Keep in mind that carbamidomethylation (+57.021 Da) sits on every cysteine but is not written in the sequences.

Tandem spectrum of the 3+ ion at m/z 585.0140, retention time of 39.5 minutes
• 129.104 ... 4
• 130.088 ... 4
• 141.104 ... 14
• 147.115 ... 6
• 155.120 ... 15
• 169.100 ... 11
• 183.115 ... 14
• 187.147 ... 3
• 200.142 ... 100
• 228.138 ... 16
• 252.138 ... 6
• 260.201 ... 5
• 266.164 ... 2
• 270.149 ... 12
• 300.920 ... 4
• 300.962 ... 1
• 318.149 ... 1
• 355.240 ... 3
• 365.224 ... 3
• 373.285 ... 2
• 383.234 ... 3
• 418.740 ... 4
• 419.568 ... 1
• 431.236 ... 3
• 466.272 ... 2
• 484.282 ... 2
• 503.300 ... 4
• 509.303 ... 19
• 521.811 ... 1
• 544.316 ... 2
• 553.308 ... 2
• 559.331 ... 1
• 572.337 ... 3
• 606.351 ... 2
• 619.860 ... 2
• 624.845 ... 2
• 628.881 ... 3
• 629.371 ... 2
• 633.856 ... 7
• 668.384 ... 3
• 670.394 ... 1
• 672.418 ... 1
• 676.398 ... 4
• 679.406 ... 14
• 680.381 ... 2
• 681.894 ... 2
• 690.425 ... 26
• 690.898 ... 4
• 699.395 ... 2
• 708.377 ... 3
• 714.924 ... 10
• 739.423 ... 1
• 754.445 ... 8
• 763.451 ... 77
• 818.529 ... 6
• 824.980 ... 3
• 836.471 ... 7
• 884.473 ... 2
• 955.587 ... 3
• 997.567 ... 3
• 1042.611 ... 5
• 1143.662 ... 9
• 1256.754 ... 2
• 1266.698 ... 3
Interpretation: NIPATITSHKPGYLIK
Reliability: high, 99%
Alternative assignments: none close
Monoisotopic mass: 1751.9934 Da
Matched intensity: 78%
Cleavages seen: 12 of 15
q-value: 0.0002
Order not fixed by the main ion series: N1-I2, P11-Y13
Ions assigned: 147.115 is y1+, 260.201 is y2+, 373.285 is y3+, 187.147 is y3++, 690.425 is y6+, 818.529 is y7+, 955.587 is y8+, 1042.611 is y9+, 521.811 is y9++, 1143.662 is y10+, 572.337 is y10++, 1256.754 is y11+, 628.881 is y11++, 679.406 is y12++, 714.924 is y13++, 763.451 is y14++, 509.303 is y14+++, 228.138 is b2+, 129.104 is y1-H2O+, 130.088 is y1-NH3+, 670.394 is y12-H2O++, 754.445 is y14-H2O++, 200.142 is a2+, 141.104 is internal PA-CO, 169.100 is internal PA, 252.138 is internal PAT-H2O, 266.164 is internal HK, 270.149 is internal PAT, 318.149 is internal PGY, 383.234 is internal IPAT, 431.236 is internal PGYL, 484.282 is internal PATIT

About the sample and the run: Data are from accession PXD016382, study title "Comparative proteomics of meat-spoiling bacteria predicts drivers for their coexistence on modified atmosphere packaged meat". The sample: material: bacterial cells; medium: meat simulation medium; time: exponential growth phase. Proteins were cut into peptides with trypsin. Fragmentation was carried out by HCD, with Q Exactive HF-X as the instrument.